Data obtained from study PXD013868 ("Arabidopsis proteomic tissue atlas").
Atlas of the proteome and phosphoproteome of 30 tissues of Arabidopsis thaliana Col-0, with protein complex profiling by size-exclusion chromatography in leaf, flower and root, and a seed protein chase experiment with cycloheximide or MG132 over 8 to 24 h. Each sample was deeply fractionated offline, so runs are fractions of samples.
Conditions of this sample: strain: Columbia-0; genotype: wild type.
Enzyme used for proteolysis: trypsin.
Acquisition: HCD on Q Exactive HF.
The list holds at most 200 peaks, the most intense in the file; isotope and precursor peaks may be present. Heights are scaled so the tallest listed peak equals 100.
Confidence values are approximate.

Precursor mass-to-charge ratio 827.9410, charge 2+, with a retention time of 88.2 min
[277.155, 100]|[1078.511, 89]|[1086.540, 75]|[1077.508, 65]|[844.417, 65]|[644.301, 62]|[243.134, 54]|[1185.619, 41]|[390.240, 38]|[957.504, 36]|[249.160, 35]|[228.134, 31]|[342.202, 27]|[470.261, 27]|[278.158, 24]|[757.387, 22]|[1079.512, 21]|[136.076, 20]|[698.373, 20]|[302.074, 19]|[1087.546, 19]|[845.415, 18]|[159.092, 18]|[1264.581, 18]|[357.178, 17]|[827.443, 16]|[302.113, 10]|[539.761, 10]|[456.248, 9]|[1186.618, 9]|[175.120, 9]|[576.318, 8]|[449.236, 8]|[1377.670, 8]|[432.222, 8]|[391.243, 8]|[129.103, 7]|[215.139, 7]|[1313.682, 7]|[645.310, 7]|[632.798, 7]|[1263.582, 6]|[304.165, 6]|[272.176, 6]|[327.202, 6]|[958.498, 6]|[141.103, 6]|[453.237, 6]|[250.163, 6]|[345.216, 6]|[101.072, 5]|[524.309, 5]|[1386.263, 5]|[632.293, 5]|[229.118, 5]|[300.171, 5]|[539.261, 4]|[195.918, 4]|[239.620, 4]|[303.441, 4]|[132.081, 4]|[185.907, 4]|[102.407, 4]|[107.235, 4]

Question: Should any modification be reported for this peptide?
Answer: No modification to report.

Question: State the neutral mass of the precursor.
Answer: In daltons, 1653.867, from (m/z − 1.00728) × 2.

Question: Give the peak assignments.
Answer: 1086.540 y10 | 844.417 y8 | 644.301 y6 | 243.134 b2 | 1185.619 y11 | 957.504 y9 | 228.134 int(VQ) | 342.202 b3 | 470.261 b4 | 757.387 y7 | 698.373 b6 | 1087.546 y10 isotope | 845.415 y8 isotope | 357.178 int(EVQ) | 456.248 int(EVQV) | 1186.618 y11 isotope | 175.120 y1 | 432.222 y4 | 215.139 a2 | 1313.682 y12 | 645.310 y6 isotope | 327.202 int(VQV) | 453.237 b4-NH3 | 101.072 Imm-Q | 229.118 int(EV)

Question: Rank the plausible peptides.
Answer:
#1 LEVQVEISLPDEAGR (90%)
Apparently also in the isolation window: YLLWPSDSEINSTK (2+, m/z 826.91): 277.155 b2 | 390.240 b3 | 449.236 y4 | 576.318 b4 | 1077.508 y10 | 1263.582 y11